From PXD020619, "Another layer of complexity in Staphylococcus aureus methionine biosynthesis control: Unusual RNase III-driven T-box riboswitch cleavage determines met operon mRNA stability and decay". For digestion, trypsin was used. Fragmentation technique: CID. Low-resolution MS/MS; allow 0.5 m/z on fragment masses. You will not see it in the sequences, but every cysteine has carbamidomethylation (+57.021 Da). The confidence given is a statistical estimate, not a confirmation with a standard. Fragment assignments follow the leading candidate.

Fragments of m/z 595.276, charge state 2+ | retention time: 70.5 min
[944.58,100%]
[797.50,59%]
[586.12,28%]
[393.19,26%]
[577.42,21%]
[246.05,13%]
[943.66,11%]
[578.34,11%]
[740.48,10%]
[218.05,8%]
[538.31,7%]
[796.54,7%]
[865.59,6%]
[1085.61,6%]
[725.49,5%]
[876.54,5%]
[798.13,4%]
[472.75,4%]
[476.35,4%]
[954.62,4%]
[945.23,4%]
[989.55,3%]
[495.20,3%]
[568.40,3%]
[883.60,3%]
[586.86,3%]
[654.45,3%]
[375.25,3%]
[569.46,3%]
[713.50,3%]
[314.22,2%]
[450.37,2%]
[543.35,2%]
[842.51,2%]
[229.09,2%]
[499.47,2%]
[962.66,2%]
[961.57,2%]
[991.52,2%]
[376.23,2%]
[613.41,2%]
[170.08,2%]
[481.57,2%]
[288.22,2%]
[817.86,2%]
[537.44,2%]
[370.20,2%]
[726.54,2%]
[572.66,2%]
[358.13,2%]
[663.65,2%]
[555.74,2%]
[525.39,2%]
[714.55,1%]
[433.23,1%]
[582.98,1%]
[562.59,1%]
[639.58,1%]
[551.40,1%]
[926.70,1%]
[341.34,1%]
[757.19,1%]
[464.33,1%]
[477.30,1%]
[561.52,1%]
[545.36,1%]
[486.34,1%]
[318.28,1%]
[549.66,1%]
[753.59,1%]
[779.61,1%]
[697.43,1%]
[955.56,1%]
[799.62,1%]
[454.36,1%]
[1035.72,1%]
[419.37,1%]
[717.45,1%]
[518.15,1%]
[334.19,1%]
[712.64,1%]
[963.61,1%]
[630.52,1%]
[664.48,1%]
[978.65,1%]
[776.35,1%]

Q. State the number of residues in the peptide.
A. Residue count: 10.

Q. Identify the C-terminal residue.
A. The residue is lysine (K).

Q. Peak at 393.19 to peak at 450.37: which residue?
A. The difference is 57.18, which corresponds to glycine (G), residue mass 57.02.

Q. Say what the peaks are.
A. y4 (476.35), y5 (577.42), y6 (740.48), y7 (797.50), y8 (944.58), y8^2 (472.75), y9^2 (538.31), b2 (246.05), b3 (393.19), b4 (450.37), b2-NH3 (229.09), b3-H2O (375.25), a2 (218.05), parent-H2O^2 (586.12), y4+i (477.30), y5+i (578.34)

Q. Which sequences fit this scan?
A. NMFGYTGTYK(+8)
Estimated confidence: high, 99%

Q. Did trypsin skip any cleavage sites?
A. None were missed.

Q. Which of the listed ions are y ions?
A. y4, y5, y6, y7, y8 and y9.